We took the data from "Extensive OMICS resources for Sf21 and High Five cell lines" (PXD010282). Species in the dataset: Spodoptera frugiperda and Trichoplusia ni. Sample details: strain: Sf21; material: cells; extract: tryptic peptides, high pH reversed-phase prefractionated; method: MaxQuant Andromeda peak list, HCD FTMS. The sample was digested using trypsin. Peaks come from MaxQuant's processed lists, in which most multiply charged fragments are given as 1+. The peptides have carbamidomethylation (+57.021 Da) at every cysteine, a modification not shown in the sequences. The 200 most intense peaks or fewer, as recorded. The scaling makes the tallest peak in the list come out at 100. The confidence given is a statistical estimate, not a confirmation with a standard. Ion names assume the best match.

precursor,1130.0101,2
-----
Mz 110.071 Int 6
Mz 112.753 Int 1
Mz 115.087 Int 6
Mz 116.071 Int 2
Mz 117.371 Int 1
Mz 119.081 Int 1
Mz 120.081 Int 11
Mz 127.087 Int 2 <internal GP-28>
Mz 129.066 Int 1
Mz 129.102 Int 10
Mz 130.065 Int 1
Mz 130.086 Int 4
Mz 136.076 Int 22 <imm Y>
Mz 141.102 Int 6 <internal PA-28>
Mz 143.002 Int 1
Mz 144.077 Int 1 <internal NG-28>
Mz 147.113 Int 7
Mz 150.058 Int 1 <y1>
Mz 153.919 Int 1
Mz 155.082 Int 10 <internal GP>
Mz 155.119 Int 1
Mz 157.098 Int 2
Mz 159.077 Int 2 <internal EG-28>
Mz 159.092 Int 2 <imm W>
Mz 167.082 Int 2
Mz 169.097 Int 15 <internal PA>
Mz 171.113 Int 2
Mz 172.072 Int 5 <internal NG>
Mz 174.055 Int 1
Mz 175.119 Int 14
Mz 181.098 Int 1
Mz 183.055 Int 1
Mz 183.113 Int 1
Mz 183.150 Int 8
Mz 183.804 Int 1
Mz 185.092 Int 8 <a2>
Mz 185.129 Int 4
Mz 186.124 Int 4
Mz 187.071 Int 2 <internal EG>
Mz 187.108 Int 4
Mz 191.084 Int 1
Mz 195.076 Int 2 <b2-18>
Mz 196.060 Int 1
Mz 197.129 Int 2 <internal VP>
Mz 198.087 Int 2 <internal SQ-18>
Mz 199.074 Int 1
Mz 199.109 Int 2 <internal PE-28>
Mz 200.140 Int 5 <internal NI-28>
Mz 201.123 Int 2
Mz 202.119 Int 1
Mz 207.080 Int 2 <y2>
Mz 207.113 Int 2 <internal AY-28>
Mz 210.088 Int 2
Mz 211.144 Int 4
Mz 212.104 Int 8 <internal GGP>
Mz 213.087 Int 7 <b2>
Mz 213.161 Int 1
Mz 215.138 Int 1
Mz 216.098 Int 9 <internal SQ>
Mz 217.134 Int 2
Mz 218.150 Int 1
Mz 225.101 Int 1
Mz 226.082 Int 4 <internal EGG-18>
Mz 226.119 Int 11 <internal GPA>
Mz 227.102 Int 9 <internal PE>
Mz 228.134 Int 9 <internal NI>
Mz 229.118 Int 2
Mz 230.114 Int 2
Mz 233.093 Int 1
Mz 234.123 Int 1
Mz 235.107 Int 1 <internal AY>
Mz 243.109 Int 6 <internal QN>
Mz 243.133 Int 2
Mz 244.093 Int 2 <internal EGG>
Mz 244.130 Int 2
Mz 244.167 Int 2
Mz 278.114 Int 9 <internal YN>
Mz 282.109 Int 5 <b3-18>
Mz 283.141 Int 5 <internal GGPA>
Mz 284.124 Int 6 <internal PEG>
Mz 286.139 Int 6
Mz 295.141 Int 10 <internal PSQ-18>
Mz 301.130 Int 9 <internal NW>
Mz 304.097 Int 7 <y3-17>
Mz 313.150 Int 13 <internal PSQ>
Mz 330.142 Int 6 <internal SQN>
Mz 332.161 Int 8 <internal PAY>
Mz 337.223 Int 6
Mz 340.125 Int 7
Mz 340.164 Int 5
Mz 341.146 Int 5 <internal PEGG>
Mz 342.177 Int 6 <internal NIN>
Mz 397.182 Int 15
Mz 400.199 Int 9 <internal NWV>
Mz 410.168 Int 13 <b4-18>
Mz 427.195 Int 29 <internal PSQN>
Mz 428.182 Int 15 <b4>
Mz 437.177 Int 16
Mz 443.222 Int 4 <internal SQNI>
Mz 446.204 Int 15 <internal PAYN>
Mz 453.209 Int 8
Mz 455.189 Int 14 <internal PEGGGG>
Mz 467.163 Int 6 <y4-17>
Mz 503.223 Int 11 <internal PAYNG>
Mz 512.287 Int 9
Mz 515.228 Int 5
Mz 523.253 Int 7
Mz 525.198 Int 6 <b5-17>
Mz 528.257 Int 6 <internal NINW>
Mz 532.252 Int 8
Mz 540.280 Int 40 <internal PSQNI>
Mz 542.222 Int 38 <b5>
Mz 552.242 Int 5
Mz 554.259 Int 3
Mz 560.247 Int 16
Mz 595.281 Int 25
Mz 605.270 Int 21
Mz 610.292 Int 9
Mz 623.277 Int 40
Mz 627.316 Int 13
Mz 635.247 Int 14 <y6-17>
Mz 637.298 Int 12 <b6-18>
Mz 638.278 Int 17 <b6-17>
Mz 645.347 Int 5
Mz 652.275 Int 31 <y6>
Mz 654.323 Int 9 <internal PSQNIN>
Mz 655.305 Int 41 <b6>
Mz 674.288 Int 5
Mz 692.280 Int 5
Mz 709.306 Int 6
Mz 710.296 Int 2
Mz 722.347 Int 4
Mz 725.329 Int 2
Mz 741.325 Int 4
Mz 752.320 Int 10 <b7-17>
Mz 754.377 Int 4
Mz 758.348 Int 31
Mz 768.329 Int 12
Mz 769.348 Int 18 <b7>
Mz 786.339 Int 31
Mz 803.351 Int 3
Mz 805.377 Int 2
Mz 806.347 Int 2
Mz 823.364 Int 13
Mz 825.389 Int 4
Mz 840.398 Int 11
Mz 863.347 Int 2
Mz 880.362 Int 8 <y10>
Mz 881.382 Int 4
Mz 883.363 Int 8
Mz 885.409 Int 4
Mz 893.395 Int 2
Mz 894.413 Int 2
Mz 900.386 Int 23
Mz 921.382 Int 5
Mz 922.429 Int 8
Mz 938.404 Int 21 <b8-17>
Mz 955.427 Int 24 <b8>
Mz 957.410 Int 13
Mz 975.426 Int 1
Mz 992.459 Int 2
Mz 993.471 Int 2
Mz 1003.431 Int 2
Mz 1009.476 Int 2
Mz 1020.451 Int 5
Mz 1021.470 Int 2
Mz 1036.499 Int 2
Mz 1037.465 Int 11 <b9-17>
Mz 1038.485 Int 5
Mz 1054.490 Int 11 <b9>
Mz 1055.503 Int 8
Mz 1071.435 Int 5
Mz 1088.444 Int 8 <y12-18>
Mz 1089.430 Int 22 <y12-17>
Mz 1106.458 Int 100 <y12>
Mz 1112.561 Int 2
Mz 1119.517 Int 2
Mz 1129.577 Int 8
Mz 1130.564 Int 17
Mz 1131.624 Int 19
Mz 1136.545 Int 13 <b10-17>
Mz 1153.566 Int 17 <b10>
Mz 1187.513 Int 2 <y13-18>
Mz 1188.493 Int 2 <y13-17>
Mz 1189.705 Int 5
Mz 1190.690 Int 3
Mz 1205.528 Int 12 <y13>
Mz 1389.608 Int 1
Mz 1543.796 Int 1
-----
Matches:
#1 DPSQNINWVVPEGGGGPAYNGM [0.99]
Modified residues: none
Elemental formula: C98H143N27O33S
Calculated mass: 2258.0062 Da
Mass error: -0.3 ppm
Backbone bonds with an ion: 12 of 21
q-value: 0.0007
Observed mass: 2258.006 Da
Order not fixed by the main ion series: D1-P2, S3-Q4, P11-E12, P17-N20